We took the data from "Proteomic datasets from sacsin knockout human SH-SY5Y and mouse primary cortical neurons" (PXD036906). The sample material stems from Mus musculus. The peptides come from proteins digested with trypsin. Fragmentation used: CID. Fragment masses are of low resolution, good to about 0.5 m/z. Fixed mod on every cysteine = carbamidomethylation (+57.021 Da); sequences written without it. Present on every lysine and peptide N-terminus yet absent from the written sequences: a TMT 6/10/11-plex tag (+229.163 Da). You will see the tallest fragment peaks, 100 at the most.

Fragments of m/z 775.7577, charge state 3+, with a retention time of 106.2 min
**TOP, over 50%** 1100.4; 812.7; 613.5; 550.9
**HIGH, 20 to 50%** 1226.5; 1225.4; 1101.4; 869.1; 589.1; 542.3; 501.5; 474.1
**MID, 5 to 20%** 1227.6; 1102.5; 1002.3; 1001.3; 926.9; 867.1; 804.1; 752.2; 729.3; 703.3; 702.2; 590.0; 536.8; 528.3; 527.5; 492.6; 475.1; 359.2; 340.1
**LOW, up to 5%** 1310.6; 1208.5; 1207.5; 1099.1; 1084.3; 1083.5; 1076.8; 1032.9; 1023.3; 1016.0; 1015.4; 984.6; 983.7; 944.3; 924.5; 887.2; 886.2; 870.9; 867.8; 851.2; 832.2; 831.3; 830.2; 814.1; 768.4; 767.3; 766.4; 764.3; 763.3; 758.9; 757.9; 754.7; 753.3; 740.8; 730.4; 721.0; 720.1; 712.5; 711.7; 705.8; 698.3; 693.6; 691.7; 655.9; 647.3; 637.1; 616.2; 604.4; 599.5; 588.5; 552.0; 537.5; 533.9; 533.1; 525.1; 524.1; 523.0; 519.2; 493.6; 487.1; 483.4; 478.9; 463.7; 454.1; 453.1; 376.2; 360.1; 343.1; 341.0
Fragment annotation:
  359.2 y(3)
  360.1 y(3) M+1
  474.1 y(4)
  475.1 y(4) M+1
  550.9 b(8) 2+
  589.1 y(5)
  590.0 y(5) M+1
  613.5 y(11) 2+
  616.2 b(3)
  655.9 b(10) 2+
  702.2 y(6)
  703.3 y(6) M+1
  729.3 b(4)
  730.4 b(4) M+1
  812.7 b(13) 2+
  869.1 b(14) 2+
  886.2 y(8)
  926.9 b(15) 2+
  1001.3 b(7)
  1002.3 b(7) M+1
  1083.5 b(8)-NH3
  1084.3 b(8)-NH3 M+1
  1100.4 b(8)
  1225.4 y(11)
  1310.6 b(10)
First choice: ISWLTNGVPIEIALDDPSR (confidence 99%)
Chemical formula: C102[13C]4H170N25[15N]O32
Explained intensity: 59%
Cleavages seen: 10 of 18
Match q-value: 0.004
Source protein: Neuronal cell adhesion molecule (Nrcam, Q810U4)
Position in protein: 386-404
Organism: Mus musculus
Neutral mass: 2324.251 Da
Order taken from the database: I1-W3, T5-G7, P9-I10, I12-A13, P17-R19